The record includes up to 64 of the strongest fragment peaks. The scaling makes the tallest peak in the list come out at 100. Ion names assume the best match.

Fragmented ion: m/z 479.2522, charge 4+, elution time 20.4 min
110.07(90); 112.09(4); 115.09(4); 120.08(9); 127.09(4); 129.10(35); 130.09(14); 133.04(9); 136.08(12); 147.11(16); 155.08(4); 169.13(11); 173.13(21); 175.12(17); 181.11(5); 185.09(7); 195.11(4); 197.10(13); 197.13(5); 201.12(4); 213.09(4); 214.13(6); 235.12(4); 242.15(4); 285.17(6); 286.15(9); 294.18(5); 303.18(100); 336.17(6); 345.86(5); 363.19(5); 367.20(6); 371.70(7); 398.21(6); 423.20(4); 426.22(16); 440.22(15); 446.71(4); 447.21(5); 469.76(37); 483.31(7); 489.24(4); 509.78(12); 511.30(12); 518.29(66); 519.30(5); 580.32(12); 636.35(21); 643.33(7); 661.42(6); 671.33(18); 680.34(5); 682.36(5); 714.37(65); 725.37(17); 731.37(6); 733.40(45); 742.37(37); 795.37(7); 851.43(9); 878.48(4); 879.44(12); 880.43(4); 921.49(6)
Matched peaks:
175.12,y1 +R
303.18,y2 +Q
489.24,y4 +AD
371.70,y6^2 +PR
469.76,y8^2 +PV
518.29,y9^2 +P
345.86,y9^3
214.13,b2 +GR
398.21,b4 +PS
511.30,b5 +L
671.33,b6 +C[Carbamidomethyl]
336.17,b6^2
742.37,b7 +A
440.22,b8^2 +H
285.17,y2-H2O
286.15,y2-NH3
725.37,y6-NH3
363.19,y6-NH3^2
921.49,y8-NH3
509.78,y9-NH3^2
197.10,b2-NH3
483.31,a5
643.33,a6
714.37,a7
169.13,PV-CO internal
173.13,SL-CO internal
185.09,PS internal
195.11,PP internal
197.13,PV internal
201.12,SL internal
235.12,HP internal
294.18,PPV internal
636.35,PVPRAD internal
110.07,H immonium
112.09,R-NH3 immonium
133.04,C(cam) immonium
Hits:
#1 GRPSLC[Carbamidomethyl]AHPPVPRADQR | 0.99
Mods: carbamidomethylation on C6
Calculated monoisotopic mass: 1912.9802 Da
Mass error: -0.3 ppm
Explained intensity: 71%
Backbone bonds with an ion: 11 of 16

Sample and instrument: Conditions of this sample: run type: standard. Fragmentation | HCD. The peptides are synthetic standards.